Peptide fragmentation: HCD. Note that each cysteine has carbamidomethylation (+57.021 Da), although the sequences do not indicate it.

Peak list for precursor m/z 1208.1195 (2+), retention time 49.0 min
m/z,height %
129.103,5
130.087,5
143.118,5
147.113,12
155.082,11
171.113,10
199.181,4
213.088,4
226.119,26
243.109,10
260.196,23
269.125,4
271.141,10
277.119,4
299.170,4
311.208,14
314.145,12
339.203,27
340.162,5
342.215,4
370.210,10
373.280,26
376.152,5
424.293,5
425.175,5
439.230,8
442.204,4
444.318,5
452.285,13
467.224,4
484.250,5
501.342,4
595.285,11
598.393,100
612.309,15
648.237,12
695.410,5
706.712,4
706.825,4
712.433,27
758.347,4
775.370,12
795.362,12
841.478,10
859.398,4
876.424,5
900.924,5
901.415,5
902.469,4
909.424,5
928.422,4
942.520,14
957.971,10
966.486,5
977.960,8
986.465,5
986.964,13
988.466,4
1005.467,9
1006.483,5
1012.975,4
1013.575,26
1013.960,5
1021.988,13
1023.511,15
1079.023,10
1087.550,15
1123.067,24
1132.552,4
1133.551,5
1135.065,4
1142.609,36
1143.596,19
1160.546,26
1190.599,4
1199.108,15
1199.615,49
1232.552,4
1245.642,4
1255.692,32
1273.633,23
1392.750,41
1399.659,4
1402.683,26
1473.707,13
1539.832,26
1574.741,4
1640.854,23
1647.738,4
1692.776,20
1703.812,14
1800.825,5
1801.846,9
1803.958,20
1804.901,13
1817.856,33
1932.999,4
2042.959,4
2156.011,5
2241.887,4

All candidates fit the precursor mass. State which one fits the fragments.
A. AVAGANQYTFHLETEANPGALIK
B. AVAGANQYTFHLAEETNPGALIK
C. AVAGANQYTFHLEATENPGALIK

C (AVAGANQYTFHLEATENPGALIK).

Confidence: 0.99
Ion assignments: 129.103: y1-H2O; 130.087: y1-NH3; 143.118: a2; 147.113: y1; 155.082: internal PG; 171.113: b2; 226.119: internal PGA; 243.109: internal NQ; 260.196: y2; 269.125: internal NPG; 299.170: b4; 314.145: internal ANQ; 339.203: internal PGAL; 340.162: internal NPGA; 342.215: a5; 370.210: b5; 373.280: y3; 444.318: y4; 452.285: internal PGALI; 467.224: b6-NH3; 484.250: b6; 501.342: y5; 595.285: b7-NH3; 598.393: y6; 612.309: b7; 695.410: y7-NH3; 712.433: y7; 758.347: b8-NH3; 775.370: b8; 841.478: y8; 859.398: b9-NH3; 876.424: b9; 900.924: b17-NH3²⁺; 902.469: y16²⁺; 909.424: b17²⁺; 942.520: y9; 957.971: b18²⁺; 966.486: y17²⁺; 977.960: b19-NH3²⁺; 986.465: b19²⁺; 1005.467: b10-H2O; 1006.483: b10-NH3; 1012.975: b20-H2O²⁺; 1013.575: y10; 1021.988: b20²⁺; 1023.511: y18²⁺; 1079.023: y20-NH3²⁺; 1087.550: y20²⁺; 1123.067: y21²⁺; 1132.552: a11; 1133.551: a11 iso1; 1135.065: b22²⁺; 1142.609: y11; 1160.546: b11; 1199.108: p-H2O²⁺; 1199.615: p-NH3²⁺; 1245.642: a12; 1255.692: y12; 1273.633: b12; 1392.750: y13; 1402.683: b13; 1473.707: b14; 1539.832: y14; 1574.741: b15; 1640.854: y15; 1703.812: b16; 1800.825: b17-NH3; 1803.958: y16; 1817.856: b17; 2042.959: b20; 2156.011: b21